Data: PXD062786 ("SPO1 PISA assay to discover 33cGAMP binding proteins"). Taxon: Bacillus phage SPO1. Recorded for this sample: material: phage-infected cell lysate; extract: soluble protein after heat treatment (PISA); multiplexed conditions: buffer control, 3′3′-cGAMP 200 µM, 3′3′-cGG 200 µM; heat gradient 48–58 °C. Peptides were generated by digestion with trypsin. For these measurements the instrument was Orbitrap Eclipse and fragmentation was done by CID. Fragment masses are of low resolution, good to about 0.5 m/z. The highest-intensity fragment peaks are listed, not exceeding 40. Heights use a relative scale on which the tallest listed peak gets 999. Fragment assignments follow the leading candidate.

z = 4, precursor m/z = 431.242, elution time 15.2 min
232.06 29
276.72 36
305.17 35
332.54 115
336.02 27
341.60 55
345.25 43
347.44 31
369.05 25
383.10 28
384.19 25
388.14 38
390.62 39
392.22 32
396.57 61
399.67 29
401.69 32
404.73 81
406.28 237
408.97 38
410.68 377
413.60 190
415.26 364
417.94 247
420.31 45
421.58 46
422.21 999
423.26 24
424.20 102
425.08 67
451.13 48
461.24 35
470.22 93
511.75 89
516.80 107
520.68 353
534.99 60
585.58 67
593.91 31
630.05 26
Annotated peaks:
y4-H2O^2	404.73
a1	406.28
y4^2	413.60
y5^2	470.22
y6-H2O^2	511.75
y6^2	520.68
Matches: {"[TMTpro]-ETM[Oxidation]TIHHTK[TMTpro]": 0.99}
Mods: a TMTpro tag on the N-terminus, oxidation on M3 and a TMTpro tag on K9
Theoretical neutral mass: 1720.9427 Da
Matched intensity: 24%
Backbone bonds with an ion: 3 of 8
Neutral mass: 1720.939 Da
Residues whose order the peaks leave open: E1-M3, H6-K9